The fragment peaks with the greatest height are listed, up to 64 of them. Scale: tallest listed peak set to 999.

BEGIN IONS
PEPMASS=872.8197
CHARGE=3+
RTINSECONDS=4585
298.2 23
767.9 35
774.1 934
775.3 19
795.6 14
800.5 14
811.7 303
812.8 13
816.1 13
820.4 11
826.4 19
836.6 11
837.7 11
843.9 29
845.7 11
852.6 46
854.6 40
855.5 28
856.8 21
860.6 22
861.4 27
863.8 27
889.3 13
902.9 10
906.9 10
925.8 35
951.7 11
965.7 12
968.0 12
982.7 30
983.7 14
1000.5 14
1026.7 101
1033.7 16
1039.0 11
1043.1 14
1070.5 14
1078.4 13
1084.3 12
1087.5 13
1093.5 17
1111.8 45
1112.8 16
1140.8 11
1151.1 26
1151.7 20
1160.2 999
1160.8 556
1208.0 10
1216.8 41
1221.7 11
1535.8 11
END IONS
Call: SPIPGLSDAQDTDLQLLGHLLLTAK - confident
Modifications: none | Precursor mass error: +7.7 ppm | Explained intensity: 68% | Backbone bonds with an ion: 7 of 24 | Species: Magallana gigas | Neutral mass: 2615.437 Da
Assignments: {"852.6": "y8", "925.8": "y17++", "1026.7": "y19++", "1111.8": "y21++", "1160.2": "y22++", "774.1": "y22+++", "1216.8": "y23++", "811.7": "y23+++", "843.9": "y24+++", "298.2": "b3", "1151.1": "y22-H2O++"}

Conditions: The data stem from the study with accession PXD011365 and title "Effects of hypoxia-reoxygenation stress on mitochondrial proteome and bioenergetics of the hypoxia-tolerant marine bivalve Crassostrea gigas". The analysed material came from Magallana gigas. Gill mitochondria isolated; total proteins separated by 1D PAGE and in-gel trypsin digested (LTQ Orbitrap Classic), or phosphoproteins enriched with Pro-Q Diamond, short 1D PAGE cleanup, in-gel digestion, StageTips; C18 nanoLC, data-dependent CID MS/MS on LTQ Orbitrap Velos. Experimental condition: material: gill mitochondria. Proteins were cut into peptides with trypsin. The method of fragmentation was CID. Low-resolution MS/MS; allow 0.5 m/z on fragment masses.